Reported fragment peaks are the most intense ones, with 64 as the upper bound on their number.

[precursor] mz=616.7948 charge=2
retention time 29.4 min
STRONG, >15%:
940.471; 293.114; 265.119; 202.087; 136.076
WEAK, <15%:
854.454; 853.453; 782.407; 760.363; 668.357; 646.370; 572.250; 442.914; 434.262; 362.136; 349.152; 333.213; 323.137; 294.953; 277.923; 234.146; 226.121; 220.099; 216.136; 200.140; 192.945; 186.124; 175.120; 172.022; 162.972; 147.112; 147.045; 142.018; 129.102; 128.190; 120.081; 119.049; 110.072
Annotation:
- 147.112: y(1) +K
- 234.146: y(2) +S
- 333.213: y(3) +V
- 434.262: y(4) +T
- 668.357: y(6) +SF
- 782.407: y(7) +N
- 853.453: y(8) +A
- 940.471: y(9) +S
- 293.114: b(2) +YQ(+0.98)
- 129.102: y(1)-H2O
- 216.136: y(2)-H2O
- 362.136: b(3)-H2O
- 265.119: a(2)
- 349.152: internal-NSF
- 120.081: imm. F
- 136.076: imm. Y
- 854.454: y(8) 13C
Top candidate: YQ(+0.98)SANSFTVSK
Probability: 0.99
Monoisotopic mass: 1231.5721 Da
Explained intensity: 77%
Organism: Homo sapiens
Neutral mass: 1231.575 Da

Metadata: The sample under study is from Homo sapiens. Proteins were cut into peptides with trypsin. Precursors were fragmented using HCD.